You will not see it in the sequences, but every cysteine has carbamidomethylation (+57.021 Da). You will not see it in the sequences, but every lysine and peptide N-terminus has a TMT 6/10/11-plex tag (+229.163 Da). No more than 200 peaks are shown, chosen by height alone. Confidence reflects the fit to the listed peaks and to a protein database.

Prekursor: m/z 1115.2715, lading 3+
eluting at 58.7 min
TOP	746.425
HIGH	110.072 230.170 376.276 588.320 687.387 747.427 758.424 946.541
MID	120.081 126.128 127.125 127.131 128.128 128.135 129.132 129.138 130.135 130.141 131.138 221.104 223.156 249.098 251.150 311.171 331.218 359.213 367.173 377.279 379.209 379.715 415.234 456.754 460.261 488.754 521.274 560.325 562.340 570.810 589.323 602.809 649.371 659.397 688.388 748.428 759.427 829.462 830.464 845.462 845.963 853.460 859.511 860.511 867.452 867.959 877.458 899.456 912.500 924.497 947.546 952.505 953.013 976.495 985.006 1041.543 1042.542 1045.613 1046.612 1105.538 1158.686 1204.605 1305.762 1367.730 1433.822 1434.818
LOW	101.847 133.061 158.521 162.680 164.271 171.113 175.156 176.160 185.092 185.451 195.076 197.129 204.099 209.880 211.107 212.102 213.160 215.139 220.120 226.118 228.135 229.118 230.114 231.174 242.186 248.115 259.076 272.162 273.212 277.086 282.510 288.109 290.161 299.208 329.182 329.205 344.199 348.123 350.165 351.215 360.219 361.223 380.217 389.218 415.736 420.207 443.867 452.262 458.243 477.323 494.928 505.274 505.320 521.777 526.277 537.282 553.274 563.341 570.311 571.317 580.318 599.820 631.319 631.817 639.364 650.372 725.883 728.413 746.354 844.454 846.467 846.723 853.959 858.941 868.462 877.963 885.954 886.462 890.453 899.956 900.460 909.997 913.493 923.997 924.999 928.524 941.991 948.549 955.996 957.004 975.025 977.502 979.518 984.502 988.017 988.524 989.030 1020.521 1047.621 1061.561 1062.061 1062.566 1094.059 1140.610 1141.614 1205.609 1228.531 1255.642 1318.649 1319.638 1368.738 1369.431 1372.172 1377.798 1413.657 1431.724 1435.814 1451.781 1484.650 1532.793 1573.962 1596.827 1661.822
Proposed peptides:
#1 ETQVAAM[Oxidation]EVGGITQHIGAFLVSLPSGEK (prob. 99%)
Mods: oxidation on M7
Chemical formula: C142[13C]8H245N35[15N]2O46S
Calculated monoisotopic mass: 3342.7899 Da
Precursor error: +0.8 ppm
Intensity explained: 75%
Backbone bonds with an ion: 25 of 27
Source protein: Translation initiation factor IF-2, mitochondrial (Mtif2, Q91YJ5)
Protein positions: 202-229
Order not shown by the fragments: Q14-H15
Peak annotations: 746.43 y5, 110.07 Imm-H, 230.17 tag ion, 588.32 b3, 687.39 b4, 376.28 y1, 946.54 y7, 758.42 b5, 747.43 y5+i, 829.46 b6, 128.13 tag reporter, 130.14 tag reporter, 129.13 tag reporter, 130.14 tag reporter, 129.14 tag reporter, 1045.61 y8, 128.14 tag reporter, 127.13 tag reporter, 562.34 y3, 127.13 tag reporter, 359.21 b1, 859.51 y6, 947.55 y7+i, 899.46 b15(2+), 1041.54 b8-CH4SO, 120.08 Imm-F, 1433.82 y12, 759.43 b5+i, 830.46 b6+i, 659.40 a4, 688.39 b4+i, 126.13 tag reporter, 1105.54 b8, 589.32 b3+i, 460.26 b2, 1046.61 y8+i, 1434.82 y12+i, 560.33 a3, 131.14 tag reporter, 860.51 y6+i, 311.17 TQV-H2O internal, 912.50 b7-CH4SO, 976.50 b7, 748.43 y5+2i, 331.22 a1, 649.37 y4, 377.28 y1+i, 1367.73 b12-CH4SO, 1158.69 y9, 1042.54 b8-CH4SO+i, 1305.76 y10, 379.21 QHI internal, 223.16 HI-CO internal, 367.17 TQH internal, 251.15 HI internal, 1204.61 b9, 977.50 b7+i, 505.32 y2, 277.09 M[Oxidation]E internal, 1140.61 b9-CH4SO, 259.08 M[Oxidation]E-H2O internal, 570.31 b3-H2O, 230.11 TQ internal, 928.52 y7-H2O, 329.18 TQV internal, 890.45 b15-H2O(2+), 1141.61 b9-CH4SO+i, 1431.72 b12, 171.11 VA internal, 984.50 b17(2+), 1318.65 b11, 563.34 y3+i, 728.41 y5-H2O, 389.22 IGAF internal, 1368.74 b12-CH4SO+i, 956.00 b16(2+), 1435.81 y12+2i, 197.13 IT-H2O internal, 948.55 y7+2i, 1205.61 b9+i, 1047.62 y8+2i, 571.32 b3-H2O+i, 899.96 b15(2+)+i, 650.37 y4+i, 211.11 EV-H2O internal, 1532.79 b13, 231.17 tag ion+i, 272.16 GIT internal, 900.46 b15(2+)+2i, 228.14 QV internal, 360.22 b1+i, 215.14 IT internal, 213.16 LV internal, 229.12 EV internal, 185.09 PS internal, 348.12 AM[Oxidation]E internal, 212.10 TQ-H2O internal

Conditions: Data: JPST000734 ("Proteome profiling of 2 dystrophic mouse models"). Derived from Mus musculus. Sample conditions: strain: C57BL/6 background; material: tibialis anterior muscle; health: mixed: healthy and Duchenne muscular dystrophy models; time: 16 weeks of age; multiplexed genotypes: wild type, mdx, mdx52 (3 mice each); fraction: IEF fraction 65. Protein digestion was performed with trypsin. How were the spectra acquired? On Q Exactive, using HCD.